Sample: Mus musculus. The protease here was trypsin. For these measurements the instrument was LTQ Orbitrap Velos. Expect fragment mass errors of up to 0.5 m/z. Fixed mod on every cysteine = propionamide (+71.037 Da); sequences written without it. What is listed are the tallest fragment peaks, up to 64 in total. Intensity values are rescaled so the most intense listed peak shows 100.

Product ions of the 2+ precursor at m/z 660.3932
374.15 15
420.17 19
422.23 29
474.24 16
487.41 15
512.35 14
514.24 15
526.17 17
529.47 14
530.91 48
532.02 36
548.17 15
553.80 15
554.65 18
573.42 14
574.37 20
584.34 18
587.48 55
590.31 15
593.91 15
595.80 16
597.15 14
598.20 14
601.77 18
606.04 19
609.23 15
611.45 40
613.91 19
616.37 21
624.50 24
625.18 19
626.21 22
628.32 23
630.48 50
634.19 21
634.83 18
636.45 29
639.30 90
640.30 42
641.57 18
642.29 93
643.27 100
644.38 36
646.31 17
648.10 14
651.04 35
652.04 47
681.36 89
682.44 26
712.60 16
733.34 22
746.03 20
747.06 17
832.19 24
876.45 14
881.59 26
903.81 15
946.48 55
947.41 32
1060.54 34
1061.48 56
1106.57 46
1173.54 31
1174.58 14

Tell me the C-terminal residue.
K, that is, lysine.

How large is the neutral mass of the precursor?
With 1.00728 as the proton mass, (m/z − 1.00728) × 2 = 1318.772 Da.

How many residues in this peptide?
The peptide has 13 residues.

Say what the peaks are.
374.15  y3
422.23  b5-NH3
487.41  y4
526.17  b6
530.91  b11^2
553.80  y11^2
584.34  y5
587.48  b12^2
639.30  b7
640.30  b7 isotope
651.04  precursor-H2O^2
681.36  y6
682.44  y6 isotope
881.59  y8
946.48  b10
947.41  b10 isotope
1060.54  b11
1106.57  y11
1173.54  b12
1174.58  b12 isotope

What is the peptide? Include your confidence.
1. GRPGASLPPLNLK (0.99)

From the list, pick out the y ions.
y3, y4, y5, y6, y8 and y11.

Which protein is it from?
Pyruvate carboxylase, mitochondrial (Pc, Q05920), residues 976 to 988; number of other genes with the same peptide: 1.

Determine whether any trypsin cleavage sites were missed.
Count: 0.

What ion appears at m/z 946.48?
The peak at m/z 946.48 comes from b10, that is, the first 10 residues (GRPGASLPPL), charge 1+.